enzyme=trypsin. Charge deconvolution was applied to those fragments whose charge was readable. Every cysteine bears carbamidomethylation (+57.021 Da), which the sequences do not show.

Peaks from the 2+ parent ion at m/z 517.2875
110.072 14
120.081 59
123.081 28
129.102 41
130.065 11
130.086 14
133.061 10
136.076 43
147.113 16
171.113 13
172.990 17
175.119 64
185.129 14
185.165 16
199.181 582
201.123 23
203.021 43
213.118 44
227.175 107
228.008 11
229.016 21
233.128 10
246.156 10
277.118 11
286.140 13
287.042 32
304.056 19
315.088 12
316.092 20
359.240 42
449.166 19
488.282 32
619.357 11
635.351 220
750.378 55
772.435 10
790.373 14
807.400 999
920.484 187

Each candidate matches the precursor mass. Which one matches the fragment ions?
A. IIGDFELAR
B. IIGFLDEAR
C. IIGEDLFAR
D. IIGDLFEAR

A fits best. The number of matched b and y ions is 9 for A, 6 for B, 6 for C and 7 for D.

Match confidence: 0.99
Fragment matches: y1 = 175.119; y2 = 246.156; y3 = 359.240; y4 = 488.282; y5 = 635.351; y6 = 750.378; y7 = 807.400; y8 = 920.484; b2 = 227.175; y7-NH3 = 790.373; a2 = 199.181; internal-IG = 171.113; internal-LA = 185.129; internal-FE = 277.118; internal-IGD = 286.140; internal-GDFE = 449.166; imm(F) = 120.081